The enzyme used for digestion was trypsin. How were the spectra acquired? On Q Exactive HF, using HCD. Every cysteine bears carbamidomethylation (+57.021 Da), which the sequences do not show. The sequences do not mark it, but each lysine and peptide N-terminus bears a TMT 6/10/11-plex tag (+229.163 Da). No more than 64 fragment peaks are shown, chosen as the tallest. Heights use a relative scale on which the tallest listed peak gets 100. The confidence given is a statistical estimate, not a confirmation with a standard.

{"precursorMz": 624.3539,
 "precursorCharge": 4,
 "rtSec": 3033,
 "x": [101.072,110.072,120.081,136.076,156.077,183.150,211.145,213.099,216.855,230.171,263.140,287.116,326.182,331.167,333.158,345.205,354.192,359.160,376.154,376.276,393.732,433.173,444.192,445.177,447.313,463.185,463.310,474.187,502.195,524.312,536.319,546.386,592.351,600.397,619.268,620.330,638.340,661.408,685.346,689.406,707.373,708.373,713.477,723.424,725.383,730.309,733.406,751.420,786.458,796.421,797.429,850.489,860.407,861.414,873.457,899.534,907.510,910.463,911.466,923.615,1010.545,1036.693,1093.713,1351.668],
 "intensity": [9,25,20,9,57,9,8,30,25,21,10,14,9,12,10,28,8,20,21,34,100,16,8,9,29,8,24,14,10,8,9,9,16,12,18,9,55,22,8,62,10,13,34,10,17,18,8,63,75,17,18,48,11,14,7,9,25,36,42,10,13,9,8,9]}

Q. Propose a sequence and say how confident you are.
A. FSSSIVGPYDSIILPPESK
Estimated confidence: very high, 99%

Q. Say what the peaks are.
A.
120.081 → imm. F
136.076 → imm. Y
183.150 → internal LP-CO
211.145 → internal LP
230.171 → intact tag
345.205 → y(4)++
376.154 → internal PYD
376.276 → y(1)
393.732 → y(5)++
433.173 → internal GPYD
463.185 → internal PYDS
463.310 → y(2)
592.351 → y(3)
620.330 → b(4)-H2O
638.340 → b(4)
689.406 → y(4)
723.424 → a(5)
733.406 → b(5)-H2O
751.420 → b(5)
786.458 → y(5)
850.489 → b(6)
899.534 → y(6)
907.510 → b(7)
1351.668 → b(11)-H2O

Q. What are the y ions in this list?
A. y1, y2, y3, y4, y5 and y6.

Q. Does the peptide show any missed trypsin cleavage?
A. No missed cleavages.

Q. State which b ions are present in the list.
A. b4, b5, b6 and b7.